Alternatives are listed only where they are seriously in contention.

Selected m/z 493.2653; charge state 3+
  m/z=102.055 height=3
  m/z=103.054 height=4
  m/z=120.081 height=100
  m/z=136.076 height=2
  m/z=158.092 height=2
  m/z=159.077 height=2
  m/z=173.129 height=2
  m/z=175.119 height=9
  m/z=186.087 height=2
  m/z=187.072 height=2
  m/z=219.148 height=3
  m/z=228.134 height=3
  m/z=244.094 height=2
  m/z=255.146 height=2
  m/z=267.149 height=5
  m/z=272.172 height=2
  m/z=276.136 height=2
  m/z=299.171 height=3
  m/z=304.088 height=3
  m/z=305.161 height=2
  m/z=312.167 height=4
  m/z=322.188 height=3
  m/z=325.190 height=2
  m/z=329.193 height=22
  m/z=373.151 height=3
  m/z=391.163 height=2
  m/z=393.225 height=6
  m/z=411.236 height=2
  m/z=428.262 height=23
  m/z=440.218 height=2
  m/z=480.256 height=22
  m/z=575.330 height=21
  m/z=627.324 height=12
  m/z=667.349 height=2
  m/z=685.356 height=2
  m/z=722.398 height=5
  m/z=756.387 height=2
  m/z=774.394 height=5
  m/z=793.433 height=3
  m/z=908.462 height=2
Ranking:
- INAASLDAFFVGPR: 0.99
Modified residues: none
Formula: C68H104N18O19
Monoisotopic mass: 1476.7725 Da
Bonds covered: 10 of 13
Residues whose order the peaks leave open: I1-N2, A4-L6
Peaks accounted for: 120.081 imm(F), 428.262 y(4), 329.193 y(3), 575.330 y(5), 175.119 y(1), 722.398 y(6), 312.167 y(3)-NH3, 299.171 b(3), 228.134 b(2), 793.433 y(7), 255.146 y(2)-NH3, 272.172 y(2), 908.462 y(8), 756.387 b(8), 685.356 b(7), 158.092 y(1)-NH3, 187.072 internal DA, 159.077 internal AS, 440.218 b(5)-NH3, 411.236 y(4)-NH3, 186.087 internal NA
Likely also present: ENFQGEFFSAFR (3+, m/z 493.56): 244.094 b(2), 322.188 y(2), 391.163 b(3), 393.225 y(3), 480.256 y(4), 627.324 y(5), 774.394 y(6)

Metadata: The sample comes from Maribacter sp. MAR_2009_72. The sample: strain: MAR_2009_72 (DSM 29384); material: cells; medium: HaHa_100V with 0.3 g/L casamino acids; treatment: galactose; dose: 2 g/L; time: harvest at OD600 0.25. Protease used: trypsin. Precursors were fragmented using HCD; instrument: Q Exactive HF.